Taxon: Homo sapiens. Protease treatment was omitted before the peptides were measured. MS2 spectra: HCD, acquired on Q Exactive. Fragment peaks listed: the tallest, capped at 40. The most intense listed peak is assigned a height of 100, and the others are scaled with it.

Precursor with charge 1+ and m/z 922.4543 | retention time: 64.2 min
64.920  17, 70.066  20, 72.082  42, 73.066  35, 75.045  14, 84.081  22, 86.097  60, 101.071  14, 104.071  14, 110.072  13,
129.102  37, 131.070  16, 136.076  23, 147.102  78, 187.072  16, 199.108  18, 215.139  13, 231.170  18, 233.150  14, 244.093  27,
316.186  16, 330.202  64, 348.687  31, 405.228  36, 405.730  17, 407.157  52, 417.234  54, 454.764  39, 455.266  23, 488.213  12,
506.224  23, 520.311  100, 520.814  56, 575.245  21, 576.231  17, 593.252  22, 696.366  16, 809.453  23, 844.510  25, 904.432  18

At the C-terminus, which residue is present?
Leucine or isoleucine, i.e. L/I.

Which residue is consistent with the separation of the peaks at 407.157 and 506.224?
Difference 99.067, in line with valine (V) (residue mass 99.068).

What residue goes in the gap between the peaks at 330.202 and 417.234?
The gap equals 87.032 and corresponds to serine (S), which has a residue mass of 87.032.

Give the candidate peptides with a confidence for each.
#1 QDYVSPTL (almost certain)

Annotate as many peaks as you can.
70.066 Imm-P
72.082 Imm-V
86.097 Imm-L/I
101.071 a(1)
136.076 Imm-Y
199.108 internal PT
215.139 y(2)-H2O
233.150 y(2)
244.093 b(2)
330.202 y(3)
407.157 b(3)
417.234 y(4)
488.213 b(4)-H2O
506.224 b(4)
575.245 b(5)-H2O
576.231 b(5)-NH3
593.252 b(5)
904.432 parent-H2O

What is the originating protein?
Neurobeachin-like protein 2 (NBEAL2, Q6ZNJ1), residues 2104 to 2111.

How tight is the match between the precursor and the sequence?
The mass error is +2.9 ppm, as the calculated m/z is 922.4516.

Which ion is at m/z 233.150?
m/z 233.150 is assigned as y(2), that is, the last 2 residues (TL), charge 1+.

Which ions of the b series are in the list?
b2, b3, b4 and b5.